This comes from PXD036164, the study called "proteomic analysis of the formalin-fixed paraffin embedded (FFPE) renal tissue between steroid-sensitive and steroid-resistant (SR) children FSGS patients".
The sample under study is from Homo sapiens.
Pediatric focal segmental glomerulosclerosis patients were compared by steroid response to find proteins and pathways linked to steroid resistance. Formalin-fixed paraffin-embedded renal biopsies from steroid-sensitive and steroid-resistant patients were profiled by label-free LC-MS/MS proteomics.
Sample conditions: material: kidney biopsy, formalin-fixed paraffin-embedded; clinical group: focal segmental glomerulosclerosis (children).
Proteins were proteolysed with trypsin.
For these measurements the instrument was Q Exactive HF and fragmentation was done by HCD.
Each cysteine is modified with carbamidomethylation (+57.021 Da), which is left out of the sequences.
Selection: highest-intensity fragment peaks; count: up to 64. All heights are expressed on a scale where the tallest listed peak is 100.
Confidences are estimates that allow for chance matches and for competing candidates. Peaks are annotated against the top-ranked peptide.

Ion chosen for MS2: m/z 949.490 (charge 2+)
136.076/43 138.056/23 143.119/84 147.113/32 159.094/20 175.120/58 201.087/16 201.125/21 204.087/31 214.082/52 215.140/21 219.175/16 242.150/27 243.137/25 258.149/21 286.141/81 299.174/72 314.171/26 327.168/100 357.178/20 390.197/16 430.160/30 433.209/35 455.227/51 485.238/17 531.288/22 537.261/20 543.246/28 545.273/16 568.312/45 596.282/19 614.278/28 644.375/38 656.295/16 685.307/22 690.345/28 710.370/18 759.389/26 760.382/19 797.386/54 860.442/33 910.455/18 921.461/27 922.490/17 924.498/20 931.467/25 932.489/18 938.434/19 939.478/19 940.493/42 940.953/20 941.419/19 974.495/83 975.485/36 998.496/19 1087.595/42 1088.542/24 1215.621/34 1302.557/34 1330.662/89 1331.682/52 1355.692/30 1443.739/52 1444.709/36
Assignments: y1 (175.120) | b2 (214.082) | int(LE-CO) (215.140) | int(LQ) (242.150) | int(LE) (243.137) | a3 (299.174) | b3 (327.168) | int(QID) (357.178) | b4 (455.227) | int(QIDQ) (485.238) | y4 (531.288) | b5 (568.312) | y5 (644.375) | y6 (759.389) | y7 (860.442) | precursor-H2O(2+) (940.493) | y8 (974.495) | y9 (1087.595) | y10 (1215.621) | y11 (1330.662) | y12 (1443.739)
Possible sequences:
- (+27.99)-ANLQIDQINTDLNLER | 90%
Chemical formula: C79H132N24O30; Calculated mass: 1896.9541 Da; Matched intensity: 44%; Backbone bonds with an ion: 12 of 15; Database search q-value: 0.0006; Source protein: Myosin-9 (MYH9, P35579); Position in protein: 1755-1770; Species: Homo sapiens; Observed mass: 1896.965 Da; Order not shown by the fragments: A1-N2, N13-E15